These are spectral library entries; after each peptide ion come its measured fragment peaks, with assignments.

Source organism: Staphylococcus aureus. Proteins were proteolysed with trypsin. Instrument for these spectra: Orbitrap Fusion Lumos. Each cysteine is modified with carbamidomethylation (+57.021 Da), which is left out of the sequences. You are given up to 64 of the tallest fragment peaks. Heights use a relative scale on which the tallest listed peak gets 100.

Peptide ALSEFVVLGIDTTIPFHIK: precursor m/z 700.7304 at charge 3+
{"mz": 110.072, "int": 2} [imm(H)]
{"mz": 120.081, "int": 6} [imm(F)]
{"mz": 143.118, "int": 4} [int(LG-28)]
{"mz": 157.134, "int": 42} [a2]
{"mz": 157.148, "int": 2}
{"mz": 171.113, "int": 3} [int(LG)]
{"mz": 171.149, "int": 2} [int(VV-28)]
{"mz": 185.129, "int": 18} [b2]
{"mz": 185.165, "int": 3}
{"mz": 187.144, "int": 4}
{"mz": 189.087, "int": 4} [int(SE-28)]
{"mz": 199.145, "int": 4} [int(VV)]
{"mz": 217.082, "int": 12} [int(SE)]
{"mz": 219.149, "int": 5} [int(FV-28)]
{"mz": 247.144, "int": 10} [int(FV)]
{"mz": 254.151, "int": 3} [b3-18]
{"mz": 260.197, "int": 3} [y2]
{"mz": 270.182, "int": 4} [int(VLG)]
{"mz": 272.162, "int": 3} [b3]
{"mz": 277.119, "int": 3} [int(EF)]
{"mz": 282.109, "int": 2}
{"mz": 300.120, "int": 2}
{"mz": 346.212, "int": 5} [int(FVV)]
{"mz": 364.151, "int": 24} [int(SEF)]
{"mz": 376.188, "int": 4} [int(EFV)]
{"mz": 382.188, "int": 14} [int(PFH)]
{"mz": 397.256, "int": 10} [y3]
{"mz": 399.225, "int": 2} [int(LGID)]
{"mz": 426.210, "int": 3}
{"mz": 435.227, "int": 4}
{"mz": 445.208, "int": 4}
{"mz": 463.219, "int": 14} [int(SEFV)]
{"mz": 470.229, "int": 2}
{"mz": 495.273, "int": 13} [int(IPFH)]
{"mz": 530.272, "int": 2}
{"mz": 544.318, "int": 2} [y4]
{"mz": 557.293, "int": 2}
{"mz": 562.289, "int": 6}
{"mz": 576.307, "int": 2}
{"mz": 583.305, "int": 3}
{"mz": 629.331, "int": 3} [b6-18]
{"mz": 641.378, "int": 100} [y5]
{"mz": 647.342, "int": 3} [b6]
{"mz": 728.385, "int": 3}
{"mz": 732.384, "int": 2}
{"mz": 745.394, "int": 5}
{"mz": 754.462, "int": 12} [y6]
{"mz": 855.506, "int": 11} [y7]
{"mz": 860.413, "int": 3}
{"mz": 898.506, "int": 2} [b9-18]
{"mz": 925.490, "int": 2}
{"mz": 956.552, "int": 19} [y8]
{"mz": 959.936, "int": 2}
{"mz": 973.495, "int": 5}
{"mz": 1053.568, "int": 4} [y9-18]
{"mz": 1054.547, "int": 3} [y9-17]
{"mz": 1071.580, "int": 52} [y9]
{"mz": 1095.586, "int": 4}
{"mz": 1184.656, "int": 7} [y10]
{"mz": 1223.665, "int": 4} [y11-18]
{"mz": 1241.688, "int": 69} [y11]
{"mz": 1336.756, "int": 3} [y12-18]
{"mz": 1354.770, "int": 38} [y12]
{"mz": 1453.838, "int": 15} [y13]
Reliability: 99%

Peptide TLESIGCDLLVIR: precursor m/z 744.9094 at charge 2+
{"mz": 142.344, "int": 1}
{"mz": 143.118, "int": 2}
{"mz": 144.538, "int": 1}
{"mz": 170.588, "int": 2}
{"mz": 175.119, "int": 3} [y1]
{"mz": 187.143, "int": 36} [a2]
{"mz": 199.072, "int": 3}
{"mz": 215.138, "int": 20} [b2]
{"mz": 247.460, "int": 2}
{"mz": 284.157, "int": 2}
{"mz": 288.204, "int": 4} [y2]
{"mz": 288.529, "int": 2}
{"mz": 312.155, "int": 3}
{"mz": 326.169, "int": 2} [b3-18]
{"mz": 344.180, "int": 5} [b3]
{"mz": 368.439, "int": 2}
{"mz": 387.270, "int": 7} [y3]
{"mz": 395.194, "int": 2}
{"mz": 413.202, "int": 9} [b4-18]
{"mz": 431.212, "int": 4} [b4]
{"mz": 494.932, "int": 2}
{"mz": 500.353, "int": 4} [y4]
{"mz": 613.438, "int": 19} [y5]
{"mz": 728.465, "int": 8} [y6]
{"mz": 822.145, "int": 3}
{"mz": 888.498, "int": 13} [y7]
{"mz": 889.488, "int": 3}
{"mz": 945.518, "int": 100} [y8]
{"mz": 1058.597, "int": 27} [y9]
{"mz": 1145.632, "int": 48} [y10]
{"mz": 1256.671, "int": 5} [y11-18]
{"mz": 1274.675, "int": 44} [y11]
{"mz": 1380.566, "int": 3}
Reliability: 99%

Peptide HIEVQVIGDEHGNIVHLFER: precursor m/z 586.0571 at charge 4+
{"mz": 110.071, "int": 29} [imm(H)]
{"mz": 116.052, "int": 5}
{"mz": 129.102, "int": 11}
{"mz": 134.583, "int": 6}
{"mz": 161.737, "int": 7}
{"mz": 186.086, "int": 13}
{"mz": 208.281, "int": 8}
{"mz": 217.063, "int": 13}
{"mz": 223.155, "int": 22} [a2]
{"mz": 232.084, "int": 8}
{"mz": 244.841, "int": 8}
{"mz": 251.149, "int": 23} [b2]
{"mz": 262.085, "int": 29}
{"mz": 285.153, "int": 9} [int(GNI)]
{"mz": 300.243, "int": 8}
{"mz": 304.165, "int": 9} [y2]
{"mz": 311.172, "int": 9}
{"mz": 326.223, "int": 11}
{"mz": 364.966, "int": 12}
{"mz": 375.169, "int": 24}
{"mz": 451.226, "int": 12} [y3]
{"mz": 479.262, "int": 28} [b4]
{"mz": 493.246, "int": 14}
{"mz": 508.245, "int": 11} [y13^3+]
{"mz": 542.799, "int": 13} [y9^2+]
{"mz": 564.313, "int": 26} [y4]
{"mz": 599.343, "int": 19}
{"mz": 607.319, "int": 60} [b5]
{"mz": 659.878, "int": 13}
{"mz": 701.371, "int": 46} [y5]
{"mz": 706.390, "int": 43} [b6]
{"mz": 714.859, "int": 27} [b13^2+]
{"mz": 733.362, "int": 12} [y12^2+]
{"mz": 748.417, "int": 14}
{"mz": 762.877, "int": 1} [b14-17^2+]
{"mz": 800.440, "int": 21} [y6]
{"mz": 818.919, "int": 8}
{"mz": 926.679, "int": 14}
{"mz": 985.514, "int": 26}
{"mz": 1084.581, "int": 43} [y9]
{"mz": 1382.744, "int": 65}
{"mz": 1522.745, "int": 100} [y13]
{"mz": 1635.827, "int": 52} [y14]
{"mz": 1734.878, "int": 40} [y15]
Reliability: 99%

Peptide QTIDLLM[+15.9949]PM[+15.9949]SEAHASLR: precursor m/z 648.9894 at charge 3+
{"mz": 110.071, "int": 2} [imm(H)]
{"mz": 120.081, "int": 2}
{"mz": 120.322, "int": 1}
{"mz": 140.070, "int": 2}
{"mz": 173.981, "int": 1}
{"mz": 175.119, "int": 3} [y1]
{"mz": 180.101, "int": 7}
{"mz": 181.098, "int": 1}
{"mz": 184.109, "int": 2}
{"mz": 185.092, "int": 4}
{"mz": 199.179, "int": 2}
{"mz": 202.119, "int": 2} [a2]
{"mz": 212.103, "int": 5} [b2-18]
{"mz": 229.118, "int": 7} [int(ID)]
{"mz": 230.114, "int": 3} [b2]
{"mz": 245.096, "int": 3} [int(M[+15.9949]P)]
{"mz": 261.127, "int": 3} [int(LM[+15.9949])]
{"mz": 308.158, "int": 3}
{"mz": 340.746, "int": 2}
{"mz": 342.203, "int": 5} [int(IDL)]
{"mz": 375.233, "int": 3} [y3]
{"mz": 395.195, "int": 2}
{"mz": 401.239, "int": 3}
{"mz": 435.723, "int": 3} [y8^2+]
{"mz": 440.214, "int": 5} [b4-18]
{"mz": 441.199, "int": 14} [b4-17]
{"mz": 446.277, "int": 5} [y4]
{"mz": 489.238, "int": 3} [int(DLLM[+15.9949])]
{"mz": 509.244, "int": 4} [y9^2+]
{"mz": 518.474, "int": 3}
{"mz": 553.296, "int": 5} [b5-18]
{"mz": 554.287, "int": 3} [b5-17]
{"mz": 559.263, "int": 2}
{"mz": 583.327, "int": 6} [y5]
{"mz": 590.787, "int": 3}
{"mz": 600.303, "int": 2}
{"mz": 631.785, "int": 4}
{"mz": 654.368, "int": 7} [y6]
{"mz": 655.822, "int": 3}
{"mz": 666.380, "int": 10} [b6-18]
{"mz": 727.620, "int": 3}
{"mz": 783.418, "int": 4} [y7]
{"mz": 830.404, "int": 4}
{"mz": 833.390, "int": 3}
{"mz": 870.444, "int": 24} [y8]
{"mz": 1050.533, "int": 56} [y10-64]
{"mz": 1114.530, "int": 100} [y10]
{"mz": 1197.547, "int": 18}
Reliability: 99%